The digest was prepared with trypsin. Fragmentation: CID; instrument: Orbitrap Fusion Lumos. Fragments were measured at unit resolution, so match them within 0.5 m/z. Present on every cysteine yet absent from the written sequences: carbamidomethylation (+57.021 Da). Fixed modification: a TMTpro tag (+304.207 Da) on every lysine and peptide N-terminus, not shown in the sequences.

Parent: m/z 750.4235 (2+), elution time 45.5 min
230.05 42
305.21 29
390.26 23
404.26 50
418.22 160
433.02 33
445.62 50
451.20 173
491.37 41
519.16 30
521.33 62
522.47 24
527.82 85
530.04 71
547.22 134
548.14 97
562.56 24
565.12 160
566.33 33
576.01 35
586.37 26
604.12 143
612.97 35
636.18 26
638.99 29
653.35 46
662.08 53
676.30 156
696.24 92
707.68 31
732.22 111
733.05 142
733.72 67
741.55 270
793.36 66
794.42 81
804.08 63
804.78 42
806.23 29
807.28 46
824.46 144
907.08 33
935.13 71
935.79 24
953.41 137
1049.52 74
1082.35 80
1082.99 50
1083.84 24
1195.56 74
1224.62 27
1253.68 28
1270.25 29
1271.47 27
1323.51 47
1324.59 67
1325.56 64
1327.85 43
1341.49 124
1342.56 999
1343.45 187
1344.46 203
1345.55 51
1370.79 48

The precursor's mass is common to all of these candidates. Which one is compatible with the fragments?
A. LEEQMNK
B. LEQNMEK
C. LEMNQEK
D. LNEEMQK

A
Series b and y, matched ions: 12 for A, 6 for B, 6 for C and 4 for D.

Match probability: 99%
Interpreted peaks:
390.26 a1+
418.22 b1+
451.20 y1+
519.16 a2+
547.22 b2+
565.12 y2+
676.30 b3+
696.24 y3+
741.55 precursor-H2O++
807.28 y4-NH3+
824.46 y4+
953.41 y5+
1049.52 b6+
1082.35 y6+